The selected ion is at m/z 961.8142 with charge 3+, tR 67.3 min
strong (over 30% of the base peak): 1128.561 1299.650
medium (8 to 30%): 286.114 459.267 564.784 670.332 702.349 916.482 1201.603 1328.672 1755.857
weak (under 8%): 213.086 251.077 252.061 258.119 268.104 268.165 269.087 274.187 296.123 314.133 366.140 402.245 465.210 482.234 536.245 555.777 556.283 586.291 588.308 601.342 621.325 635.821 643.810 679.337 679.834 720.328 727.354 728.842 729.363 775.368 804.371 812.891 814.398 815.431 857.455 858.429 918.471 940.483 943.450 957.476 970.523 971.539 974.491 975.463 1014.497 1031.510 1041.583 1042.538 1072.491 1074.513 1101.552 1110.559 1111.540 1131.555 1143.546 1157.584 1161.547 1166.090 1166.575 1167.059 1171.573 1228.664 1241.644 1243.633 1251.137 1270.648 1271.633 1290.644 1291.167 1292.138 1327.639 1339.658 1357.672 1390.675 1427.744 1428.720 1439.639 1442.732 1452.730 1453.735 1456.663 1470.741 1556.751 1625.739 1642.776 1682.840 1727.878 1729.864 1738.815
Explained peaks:
  213.086 internal PD
  258.119 a3
  268.104 b3-H2O
  268.165 internal PVA
  269.087 b3-NH3
  274.187 y2
  286.114 b3
  296.123 internal PDT-H2O
  314.133 internal PDT
  366.140 b4-NH3
  402.245 y3
  459.267 y4
  465.210 b5-NH3
  482.234 b5
  536.245 b6-NH3
  555.777 y10-H2O^2+
  564.784 y10^2+
  588.308 y5
  621.325 y11^2+
  702.349 y6
  720.328 b13-NH3^2+
  728.842 b13^2+
  812.891 b15-H2O^2+
  815.431 y7
  916.482 y8
  975.463 b18-H2O^2+
  1031.510 y9
  1101.552 y19^2+
  1110.559 y10-H2O
  1111.540 y10-NH3
  1128.561 y10
  1166.090 y20^2+
  1201.603 y21^2+
  1241.644 y11
  1251.137 y22^2+
  1290.644 y23-H2O^2+
  1299.650 y23^2+
  1327.639 b12
  1328.672 y12
  1427.744 y13
  1439.639 b13-NH3
  1456.663 b13
  1625.739 b15-NH3
  1642.776 b15
  1738.815 b16-NH3
  1755.857 b16
First choice: NGNPVAENFRVEEVSLPDTINEGQVR, probability 99%
Modifications: none; Formula: C122H195N37O44; Calculated mass: 2882.4159 Da; Precursor mass error: +1.7 ppm; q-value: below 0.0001; Stretches of unproven order: N1-N3, N8-E12, V25-R26

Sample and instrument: The sample originates from Rattus norvegicus. Sample conditions: material: cardiac mitochondria; treatment: ex vivo ischemia-reperfusion; medium: hyperglycemic Krebs-Henseleit buffer. The peptides come from proteins digested with trypsin. The measurements were made on Q Exactive HF.